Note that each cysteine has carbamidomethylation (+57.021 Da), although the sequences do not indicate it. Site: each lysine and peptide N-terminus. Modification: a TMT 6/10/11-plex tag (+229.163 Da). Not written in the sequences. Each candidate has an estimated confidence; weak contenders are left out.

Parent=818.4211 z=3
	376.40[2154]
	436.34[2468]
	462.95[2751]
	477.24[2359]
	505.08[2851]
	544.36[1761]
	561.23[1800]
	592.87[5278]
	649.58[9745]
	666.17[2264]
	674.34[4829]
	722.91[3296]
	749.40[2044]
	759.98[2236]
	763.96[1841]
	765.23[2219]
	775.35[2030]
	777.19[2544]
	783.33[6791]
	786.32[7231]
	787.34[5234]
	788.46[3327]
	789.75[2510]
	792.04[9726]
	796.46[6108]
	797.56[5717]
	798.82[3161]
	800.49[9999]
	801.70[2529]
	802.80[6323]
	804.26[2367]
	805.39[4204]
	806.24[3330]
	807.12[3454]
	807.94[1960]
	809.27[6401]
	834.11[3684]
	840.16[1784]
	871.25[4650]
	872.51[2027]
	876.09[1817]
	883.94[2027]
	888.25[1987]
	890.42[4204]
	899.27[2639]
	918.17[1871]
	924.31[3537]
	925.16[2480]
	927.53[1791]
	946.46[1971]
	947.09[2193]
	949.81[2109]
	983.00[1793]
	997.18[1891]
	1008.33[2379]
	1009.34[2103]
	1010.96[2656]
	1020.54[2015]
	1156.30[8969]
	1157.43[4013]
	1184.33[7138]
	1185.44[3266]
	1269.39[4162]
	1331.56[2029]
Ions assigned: y5 561.23; y6 674.34; y8 924.31; y9²⁺ 544.36; y10 1184.33; y10²⁺ 592.87; y11²⁺ 649.58; y14²⁺ 792.04; b2 477.24; b6 871.25; b9 1156.30; b10 1269.39; b12²⁺ 765.23; b13²⁺ 834.11; b14²⁺ 890.42; b15²⁺ 947.09; b16²⁺ 1010.96; y8 13C 925.16; b9 13C 1157.43; y10 13C 1185.44
Top hit: SCPPEALGDLPYHLLQSGNR (0.99)
Modifications: only the fixed ones; Chemical formula: C104[13C]4H170N29[15N]O33S; Calculated mass: 2452.2372 Da; Precursor error: +1.7 ppm; Matched intensity: 39%; Protein match: Telomerase protein component 1 (TEP1, Q99973); Precursor neutral mass: 2452.241 Da; Order not shown by the fragments: S1-C2, P3-A6, L7-D9, S17-R20

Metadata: The material is from Homo sapiens. Experimental condition: run type: fraction series; material: hiPSC-derived pancreatic endocrine cells and adult pancreatic islets (mixed in TMT pool); extract: basic pH reversed-phase peptide fraction. The proteins were cleaved with trypsin. Acquired on Orbitrap Fusion with CID. Low-resolution MS/MS; allow 0.5 m/z on fragment masses.